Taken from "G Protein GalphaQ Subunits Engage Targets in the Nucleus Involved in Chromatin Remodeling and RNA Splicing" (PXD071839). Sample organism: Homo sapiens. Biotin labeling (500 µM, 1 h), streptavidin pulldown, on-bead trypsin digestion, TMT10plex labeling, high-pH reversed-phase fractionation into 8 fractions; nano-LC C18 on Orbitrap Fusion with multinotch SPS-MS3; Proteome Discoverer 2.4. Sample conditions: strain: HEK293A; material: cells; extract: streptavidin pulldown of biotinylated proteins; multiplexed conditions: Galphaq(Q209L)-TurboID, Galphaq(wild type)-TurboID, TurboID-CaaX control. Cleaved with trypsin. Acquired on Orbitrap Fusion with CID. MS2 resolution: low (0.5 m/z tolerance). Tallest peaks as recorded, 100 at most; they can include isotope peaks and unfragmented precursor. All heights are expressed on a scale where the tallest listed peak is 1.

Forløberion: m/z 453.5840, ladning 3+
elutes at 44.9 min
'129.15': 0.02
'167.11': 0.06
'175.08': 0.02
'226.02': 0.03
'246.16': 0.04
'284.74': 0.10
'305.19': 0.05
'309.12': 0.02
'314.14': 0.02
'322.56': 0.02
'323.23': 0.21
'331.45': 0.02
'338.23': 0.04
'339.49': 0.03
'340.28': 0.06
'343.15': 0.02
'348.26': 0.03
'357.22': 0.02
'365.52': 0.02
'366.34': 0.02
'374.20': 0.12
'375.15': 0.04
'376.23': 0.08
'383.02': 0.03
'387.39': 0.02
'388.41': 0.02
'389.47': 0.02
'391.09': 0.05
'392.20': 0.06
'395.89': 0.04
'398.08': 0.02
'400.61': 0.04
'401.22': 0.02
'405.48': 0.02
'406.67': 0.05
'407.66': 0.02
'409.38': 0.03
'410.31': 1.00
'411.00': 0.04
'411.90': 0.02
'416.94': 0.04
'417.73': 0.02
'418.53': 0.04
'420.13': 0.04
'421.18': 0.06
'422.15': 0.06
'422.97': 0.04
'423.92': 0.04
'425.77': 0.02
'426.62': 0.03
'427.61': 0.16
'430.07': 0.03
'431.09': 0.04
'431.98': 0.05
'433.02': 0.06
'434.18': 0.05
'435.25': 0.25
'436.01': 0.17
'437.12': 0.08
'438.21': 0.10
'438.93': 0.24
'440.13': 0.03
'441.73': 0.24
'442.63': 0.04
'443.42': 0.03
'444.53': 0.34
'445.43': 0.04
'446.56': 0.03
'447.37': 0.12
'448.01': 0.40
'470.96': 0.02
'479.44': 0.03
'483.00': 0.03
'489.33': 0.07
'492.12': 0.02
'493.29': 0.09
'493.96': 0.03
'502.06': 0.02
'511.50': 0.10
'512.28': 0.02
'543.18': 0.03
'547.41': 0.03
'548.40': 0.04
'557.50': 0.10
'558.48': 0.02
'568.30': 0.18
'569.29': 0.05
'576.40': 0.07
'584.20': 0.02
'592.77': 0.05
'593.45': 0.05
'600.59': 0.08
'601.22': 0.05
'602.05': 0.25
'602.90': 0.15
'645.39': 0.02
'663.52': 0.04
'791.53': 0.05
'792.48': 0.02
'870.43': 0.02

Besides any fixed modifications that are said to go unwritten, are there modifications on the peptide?
Yes, it carries a TMTpro tag on the N-terminus and carbamidomethylation on H6.

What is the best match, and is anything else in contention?
(+304.21)-ALSSQH(+57.02)QAR, probability 90%

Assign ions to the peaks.
175.08 [y(1)], 246.16 [y(2)], 374.20 [y(3)], 568.30 [y(4)], 284.74 [y(4)++], 392.20 [y(6)++], 870.43 [y(7)], 376.23 [b(1)], 489.33 [b(2)], 576.40 [b(3)], 791.53 [b(5)], 493.29 [b(6)++], 557.50 [b(7)++], 323.23 [b(4)-H2O++], 348.26 [a(1)], 448.01 [prec-H2O+++], 375.15 [y(3) M+1], 569.29 [y(4) M+1], 792.48 [b(5) M+1]

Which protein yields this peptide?
Endoplasmic reticulum chaperone BiP (HSPA5, P11021), residues 298 to 306.